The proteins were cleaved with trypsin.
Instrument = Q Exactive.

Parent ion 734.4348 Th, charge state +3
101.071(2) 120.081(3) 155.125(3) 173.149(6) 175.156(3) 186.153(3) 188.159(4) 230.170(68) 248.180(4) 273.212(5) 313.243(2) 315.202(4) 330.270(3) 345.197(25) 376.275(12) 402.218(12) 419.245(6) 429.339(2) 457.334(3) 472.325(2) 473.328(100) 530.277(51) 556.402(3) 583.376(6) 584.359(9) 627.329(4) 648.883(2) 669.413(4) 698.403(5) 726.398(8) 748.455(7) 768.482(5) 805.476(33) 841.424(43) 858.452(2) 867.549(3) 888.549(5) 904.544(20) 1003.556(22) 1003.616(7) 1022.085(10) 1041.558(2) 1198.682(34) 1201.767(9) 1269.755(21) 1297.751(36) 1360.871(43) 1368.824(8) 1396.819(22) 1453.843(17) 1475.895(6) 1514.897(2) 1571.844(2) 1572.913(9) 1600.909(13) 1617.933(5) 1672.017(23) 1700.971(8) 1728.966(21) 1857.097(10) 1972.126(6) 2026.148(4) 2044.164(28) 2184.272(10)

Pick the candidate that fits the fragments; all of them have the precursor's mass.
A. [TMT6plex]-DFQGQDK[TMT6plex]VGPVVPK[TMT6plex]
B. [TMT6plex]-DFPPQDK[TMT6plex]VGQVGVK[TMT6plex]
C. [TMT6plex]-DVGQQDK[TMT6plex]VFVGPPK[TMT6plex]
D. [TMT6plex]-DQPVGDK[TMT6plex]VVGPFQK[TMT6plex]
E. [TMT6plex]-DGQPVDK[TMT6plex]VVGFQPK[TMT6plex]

Which one? E, [TMT6plex]-DGQPVDK[TMT6plex]VVGFQPK[TMT6plex].

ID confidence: high
What each peak is:
473.328 → y2
230.170 → intact tag
530.277 → b3
841.424 → b6
1360.871 → y8
1297.751 → b8
1198.682 → b7
805.476 → y5
345.197 → b1
1672.017 → y11
1396.819 → b9
1728.966 → b12
1269.755 → a8
904.544 → y6
1453.843 → b10
1600.909 → b11
376.275 → y1
402.218 → b2
1857.097 → y13
1572.913 → a11
584.359 → y3-NH3
1700.971 → a12
726.398 → b5
1368.824 → a9
748.455 → y4
1003.616 → y7
583.376 → y3-H2O
1475.895 → y9
698.403 → a5
768.482 → internal-PVDK[TMT6plex]V
627.329 → b4
669.413 → internal-PVDK[TMT6plex]
867.549 → internal-PVDK[TMT6plex]VV
120.081 → immonium F
556.402 → internal-K[TMT6plex]VV
457.334 → internal-K[TMT6plex]V
429.339 → internal-K[TMT6plex]V-CO
101.071 → immonium Q